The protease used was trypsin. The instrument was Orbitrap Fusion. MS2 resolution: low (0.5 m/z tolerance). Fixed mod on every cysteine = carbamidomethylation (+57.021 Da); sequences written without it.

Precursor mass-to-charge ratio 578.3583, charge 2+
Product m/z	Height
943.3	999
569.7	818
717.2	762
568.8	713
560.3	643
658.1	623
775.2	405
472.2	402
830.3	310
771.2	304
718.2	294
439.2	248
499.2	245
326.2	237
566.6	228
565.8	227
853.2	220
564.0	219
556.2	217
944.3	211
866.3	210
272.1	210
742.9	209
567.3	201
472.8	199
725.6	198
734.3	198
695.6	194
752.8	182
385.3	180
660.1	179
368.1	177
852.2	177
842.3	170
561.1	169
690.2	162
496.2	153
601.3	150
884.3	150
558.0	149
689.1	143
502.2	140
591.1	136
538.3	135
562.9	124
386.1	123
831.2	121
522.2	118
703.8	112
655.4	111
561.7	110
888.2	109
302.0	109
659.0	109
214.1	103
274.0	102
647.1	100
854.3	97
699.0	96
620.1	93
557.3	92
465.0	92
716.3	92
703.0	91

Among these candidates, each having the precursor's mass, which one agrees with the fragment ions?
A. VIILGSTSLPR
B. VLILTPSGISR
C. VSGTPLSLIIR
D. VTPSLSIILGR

Answer: A

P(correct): 0.99
Assignments: 272.1 y(2), 326.2 b(3), 368.1 y(3)-NH3, 385.3 y(3), 439.2 b(4), 472.2 y(4), 496.2 b(5), 660.1 y(6), 717.2 y(7), 718.2 y(7) isotope, 771.2 b(8), 830.3 y(8), 831.2 y(8) isotope, 884.3 b(9), 943.3 y(9), 944.3 y(9) isotope